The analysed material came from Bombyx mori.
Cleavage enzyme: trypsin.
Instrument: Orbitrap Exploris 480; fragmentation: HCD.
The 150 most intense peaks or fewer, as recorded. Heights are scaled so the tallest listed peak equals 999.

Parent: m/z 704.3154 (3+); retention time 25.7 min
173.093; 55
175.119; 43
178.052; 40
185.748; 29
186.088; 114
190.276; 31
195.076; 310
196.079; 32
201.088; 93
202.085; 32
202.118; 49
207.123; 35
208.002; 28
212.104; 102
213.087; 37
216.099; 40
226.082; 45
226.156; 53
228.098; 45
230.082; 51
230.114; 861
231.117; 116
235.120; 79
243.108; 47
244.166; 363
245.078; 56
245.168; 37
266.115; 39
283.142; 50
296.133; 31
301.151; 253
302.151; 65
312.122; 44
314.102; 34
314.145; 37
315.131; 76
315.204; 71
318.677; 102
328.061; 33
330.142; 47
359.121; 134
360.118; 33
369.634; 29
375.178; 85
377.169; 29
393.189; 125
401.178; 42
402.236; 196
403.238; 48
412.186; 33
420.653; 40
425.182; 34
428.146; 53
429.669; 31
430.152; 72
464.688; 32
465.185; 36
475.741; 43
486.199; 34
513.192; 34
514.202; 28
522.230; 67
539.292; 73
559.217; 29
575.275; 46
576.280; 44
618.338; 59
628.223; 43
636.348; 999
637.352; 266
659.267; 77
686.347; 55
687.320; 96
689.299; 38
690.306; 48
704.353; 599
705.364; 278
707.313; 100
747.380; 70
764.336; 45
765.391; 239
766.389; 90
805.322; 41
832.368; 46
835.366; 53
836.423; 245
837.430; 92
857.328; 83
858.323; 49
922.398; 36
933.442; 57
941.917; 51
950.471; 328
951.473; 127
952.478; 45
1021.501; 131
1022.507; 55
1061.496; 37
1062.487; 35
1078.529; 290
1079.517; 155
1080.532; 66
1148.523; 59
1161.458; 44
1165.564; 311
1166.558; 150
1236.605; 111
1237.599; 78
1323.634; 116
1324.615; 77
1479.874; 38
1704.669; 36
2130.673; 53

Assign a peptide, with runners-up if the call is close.
TQAENDESASGANAEPHSAPK
Match confidence: very high, 99%

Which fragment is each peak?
{"173.093": "internal-AE-CO", "186.088": "internal-AN", "201.088": "internal-AE", "202.118": "a2", "207.123": "internal-PH-CO", "212.104": "b2-H2O", "213.087": "b2-NH3", "216.099": "internal-ASG", "226.156": "y2-H2O", "230.114": "b2", "231.117": "b2 13C", "235.120": "internal-PH", "243.108": "internal-GAN", "244.166": "y2", "245.078": "internal-DE", "245.168": "y2 13C", "283.142": "b3-H2O", "301.151": "b3", "302.151": "b3 13C", "314.145": "internal-GANA", "315.131": "internal-AEN", "315.204": "y3", "318.677": "y6++", "330.142": "internal-SGAN", "359.121": "internal-END", "393.189": "internal-PHSA", "402.236": "y4", "403.238": "y4 13C", "412.186": "b4-H2O", "475.741": "y9++", "539.292": "y5", "618.338": "y6-H2O", "636.348": "y6", "637.352": "y6 13C", "659.267": "b6", "747.380": "y7-H2O", "765.391": "y7", "766.389": "y7 13C", "832.368": "y17-H2O++", "836.423": "y8", "837.430": "y8 13C", "857.328": "b8-H2O", "933.442": "y9-NH3", "950.471": "y9", "951.473": "y9 13C", "952.478": "y9 13C2", "1021.501": "y10", "1022.507": "y10 13C", "1061.496": "y11-NH3", "1078.529": "y11", "1148.523": "y12-NH3", "1161.458": "b12", "1165.564": "y12", "1166.558": "y12 13C", "1236.605": "y13", "1237.599": "y13 13C", "1323.634": "y14"}

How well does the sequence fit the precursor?
Computed m/z 704.3139, giving +2.1 ppm error.